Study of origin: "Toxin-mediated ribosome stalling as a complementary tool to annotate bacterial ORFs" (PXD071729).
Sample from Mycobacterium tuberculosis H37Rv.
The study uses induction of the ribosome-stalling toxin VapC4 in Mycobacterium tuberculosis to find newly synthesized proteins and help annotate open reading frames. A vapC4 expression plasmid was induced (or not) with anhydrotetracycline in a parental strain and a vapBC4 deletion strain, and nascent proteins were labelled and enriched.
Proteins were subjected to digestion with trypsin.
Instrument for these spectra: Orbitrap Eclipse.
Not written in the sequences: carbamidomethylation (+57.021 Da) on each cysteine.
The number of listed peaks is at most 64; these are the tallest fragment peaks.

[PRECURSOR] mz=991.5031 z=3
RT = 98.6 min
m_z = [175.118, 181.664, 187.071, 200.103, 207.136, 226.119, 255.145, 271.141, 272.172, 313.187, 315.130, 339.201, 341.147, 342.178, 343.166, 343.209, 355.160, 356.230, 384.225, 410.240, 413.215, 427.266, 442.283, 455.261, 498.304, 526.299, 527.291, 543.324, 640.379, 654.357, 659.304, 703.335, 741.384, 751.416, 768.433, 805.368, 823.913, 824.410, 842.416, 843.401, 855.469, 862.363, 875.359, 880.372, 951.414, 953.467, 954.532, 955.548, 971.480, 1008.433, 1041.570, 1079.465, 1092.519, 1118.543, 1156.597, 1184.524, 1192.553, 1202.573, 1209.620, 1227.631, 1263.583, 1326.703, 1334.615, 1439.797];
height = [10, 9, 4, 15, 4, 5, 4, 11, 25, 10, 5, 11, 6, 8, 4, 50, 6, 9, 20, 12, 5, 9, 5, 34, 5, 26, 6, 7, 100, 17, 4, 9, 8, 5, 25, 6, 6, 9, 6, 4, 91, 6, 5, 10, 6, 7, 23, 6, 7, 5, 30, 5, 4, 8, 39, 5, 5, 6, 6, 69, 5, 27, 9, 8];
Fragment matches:
640.379 y6
855.469 y8
1227.631 y12
343.209 y3
1156.597 y11
455.261 b6
1041.570 y10
1326.703 y13
526.299 b7
272.172 y2
768.433 y7
954.532 y9
384.225 b5
654.357 b8
200.103 b3
271.141 internal-AAQ
175.118 y1
313.187 b4
1334.615 b14
427.266 a6
356.230 a5
1439.797 y14
741.384 b9
1118.543 b12
342.178 internal-AAAQ
953.467 b11-H2O
971.480 b11
543.324 y5
1202.573 b13-NH3
1209.620 y12-H2O
498.304 a7
315.130 internal-DAQ
751.416 y7-NH3
226.119 internal-QP
187.071 internal-DA
255.145 y2-NH3
Proposed sequence: GAALAAAQSTEFTDAQLVADSVSQPTVAPR
Probability: 0.99
PTMs: none | Elemental formula: C127H206N36O46 | Precursor mass error: -0.4 ppm | Share of listed intensity explained: 81% | Bond coverage: 23 of 29 | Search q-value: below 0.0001 | From protein: DUF7159 domain-containing protein (Rv1887, O07745) | Position in protein: 215-244 | Species: Mycobacterium tuberculosis | Neutral mass: 2971.487 Da